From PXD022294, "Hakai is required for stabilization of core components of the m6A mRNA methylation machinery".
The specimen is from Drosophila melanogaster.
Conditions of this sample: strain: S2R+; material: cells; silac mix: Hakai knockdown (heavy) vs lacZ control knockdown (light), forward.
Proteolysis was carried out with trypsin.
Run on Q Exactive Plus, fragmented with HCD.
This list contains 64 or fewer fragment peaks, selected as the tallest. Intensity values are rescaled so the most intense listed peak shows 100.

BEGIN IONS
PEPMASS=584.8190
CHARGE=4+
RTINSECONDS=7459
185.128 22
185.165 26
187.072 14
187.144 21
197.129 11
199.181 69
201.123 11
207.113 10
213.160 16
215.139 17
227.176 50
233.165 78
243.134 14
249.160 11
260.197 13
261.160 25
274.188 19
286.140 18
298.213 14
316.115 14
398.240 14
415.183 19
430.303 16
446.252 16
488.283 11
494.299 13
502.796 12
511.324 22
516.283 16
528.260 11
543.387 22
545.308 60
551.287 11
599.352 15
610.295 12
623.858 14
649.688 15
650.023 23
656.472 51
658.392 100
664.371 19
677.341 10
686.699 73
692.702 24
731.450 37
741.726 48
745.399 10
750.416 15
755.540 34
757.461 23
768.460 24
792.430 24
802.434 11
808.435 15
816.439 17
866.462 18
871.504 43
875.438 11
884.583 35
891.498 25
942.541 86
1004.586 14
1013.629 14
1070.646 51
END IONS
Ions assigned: y4 = 551.287; y5 = 664.371; y6 = 792.430; y7 = 891.498; y7^2 = 446.252; y8 = 1004.586; y8^2 = 502.796; y10^2 = 623.858; y13^2 = 802.434; y14^2 = 866.462; y16^3 = 649.688; y17^3 = 692.702; y18^3 = 741.726; b2 = 261.160; b10^2 = 610.295; a2 = 233.165; y16^3 M+1 = 650.023
Rank 1: LFESKQDELEILVQLEM[+15.9949]KK - 0.99
Modifications: oxidation on M17
Intensity explained: 24%
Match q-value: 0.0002
Source protein: Negative elongation factor D (TH1, Q24134)
Position in protein: 465-483
Neutral mass: 2335.247 Da